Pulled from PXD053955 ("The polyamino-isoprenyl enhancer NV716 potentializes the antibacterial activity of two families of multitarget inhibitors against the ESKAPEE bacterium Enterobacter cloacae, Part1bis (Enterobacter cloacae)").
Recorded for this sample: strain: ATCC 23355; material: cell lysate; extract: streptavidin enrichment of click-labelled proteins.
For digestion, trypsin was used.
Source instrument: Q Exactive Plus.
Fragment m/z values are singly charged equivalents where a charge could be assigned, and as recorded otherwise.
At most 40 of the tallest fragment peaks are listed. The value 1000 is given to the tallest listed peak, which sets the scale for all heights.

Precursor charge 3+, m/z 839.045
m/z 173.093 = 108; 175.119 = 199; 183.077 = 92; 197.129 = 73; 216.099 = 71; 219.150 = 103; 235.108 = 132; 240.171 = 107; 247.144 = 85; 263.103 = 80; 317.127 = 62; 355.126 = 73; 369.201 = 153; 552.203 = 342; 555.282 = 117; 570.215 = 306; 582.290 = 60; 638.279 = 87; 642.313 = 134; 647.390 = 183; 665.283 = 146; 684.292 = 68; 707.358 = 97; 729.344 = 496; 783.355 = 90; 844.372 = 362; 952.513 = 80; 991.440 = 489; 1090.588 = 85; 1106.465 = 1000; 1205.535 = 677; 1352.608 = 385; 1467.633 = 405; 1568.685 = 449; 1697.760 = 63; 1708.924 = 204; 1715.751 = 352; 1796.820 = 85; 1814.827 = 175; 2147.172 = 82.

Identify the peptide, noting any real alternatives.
{"EAGDNTIVFTN[+0.9840]FVDFDSSWGHR": "98%"}

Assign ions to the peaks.
173.093,a2
175.119,y1
183.077,b2-H2O
216.099,int(NT)
219.150,int(VF-CO)
235.108,int(N[+0.9840]F-CO)
247.144,int(VF)
263.103,int(N[+0.9840]F)
355.126,b4-H2O
369.201,y3
555.282,y4
570.215,b6-H2O
642.313,y5
684.292,b7-NH3
729.344,y6
783.355,b8-NH3
844.372,y7
991.440,y8
1106.465,y9
1205.535,y10
1352.608,y11
1467.633,y12
1568.685,y13
1715.751,y14
1796.820,y15-H2O
1814.827,y15

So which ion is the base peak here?
m/z 1106.465 represents y9, namely the last 9 residues (DFDSSWGHR), charge 1+.

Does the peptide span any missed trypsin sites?
Missed sites: 0.